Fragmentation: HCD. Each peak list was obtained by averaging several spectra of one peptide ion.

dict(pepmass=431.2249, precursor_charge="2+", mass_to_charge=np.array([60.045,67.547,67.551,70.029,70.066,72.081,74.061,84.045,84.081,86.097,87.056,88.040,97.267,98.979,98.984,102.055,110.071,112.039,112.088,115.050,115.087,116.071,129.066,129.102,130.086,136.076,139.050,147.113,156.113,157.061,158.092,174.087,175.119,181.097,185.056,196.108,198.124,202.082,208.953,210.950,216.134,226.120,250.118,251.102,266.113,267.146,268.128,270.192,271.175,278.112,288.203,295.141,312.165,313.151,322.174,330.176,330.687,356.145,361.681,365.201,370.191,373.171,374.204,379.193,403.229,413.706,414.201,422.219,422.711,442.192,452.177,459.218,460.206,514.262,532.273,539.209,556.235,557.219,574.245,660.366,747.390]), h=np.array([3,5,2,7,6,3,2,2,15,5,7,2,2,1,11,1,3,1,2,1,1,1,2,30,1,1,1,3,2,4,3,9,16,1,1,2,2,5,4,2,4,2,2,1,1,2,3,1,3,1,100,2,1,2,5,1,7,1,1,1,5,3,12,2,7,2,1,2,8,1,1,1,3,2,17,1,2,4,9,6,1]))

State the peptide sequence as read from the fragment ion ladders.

The precursor sits at m/z 431.2249 with charge 2+, so the neutral mass is 860.435 Da.

y fragments, read from the C-terminus, starting with one water and one proton (19.018):
y1 175.119: +156.101 = R
y2 288.203: +113.084 = L/I
y3 403.229: +115.026 = D
y4 532.273: +129.044 = E
y5 660.366: +128.093 = K
From the last y ion up to MH+: 201.08 = a mass that would fit N + S

The b-ion series, read from the N-terminus, with a start of 1.007 (one proton):
b2 202.082: +201.075 = a mass that would fit N + S
b3 330.176: +128.094 = K
b4 459.218: +129.042 = E
b5 574.245: +115.027 = D
From the last b ion to the whole peptide (MH+ - H2O): 269.19 = a mass that would fit L/I + R

That gives (201.075 Da)KEDLR; these steps do not settle the rest. Any L could be I.

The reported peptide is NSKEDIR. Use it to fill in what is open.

201.075 = NS (calculated 201.075)
Its calculated mass is 860.435 Da, and the precursor gives 860.435.

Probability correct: 99%
Peak labels:
60.045 imm(S)
84.045 imm(E-H2O)
84.081 imm(K-NH3)
86.097 imm(L/I)
87.056 a1
88.040 imm(D)
102.055 imm(E)
112.088 imm(R-NH3)
158.092 y1-NH3
174.087 a2
175.119 y1
185.056 b2-NH3
198.124 int SK-H2O
202.082 b2
216.134 int SK
270.192 y2-H2O
271.175 y2-NH3
288.203 y2
312.165 b3-H2O
313.151 b3-NH3
322.174 y5-NH3++
330.176 b3
330.687 y5++
365.201 y6-H2O++
373.171 int KED
374.204 y6++
403.229 y3
422.219 prec-H2O++
422.711 prec-NH3++
442.192 b4-NH3
459.218 b4
460.206 int SKED
514.262 y4-H2O
532.273 y4
556.235 b5-H2O
557.219 b5-NH3
574.245 b5
660.366 y5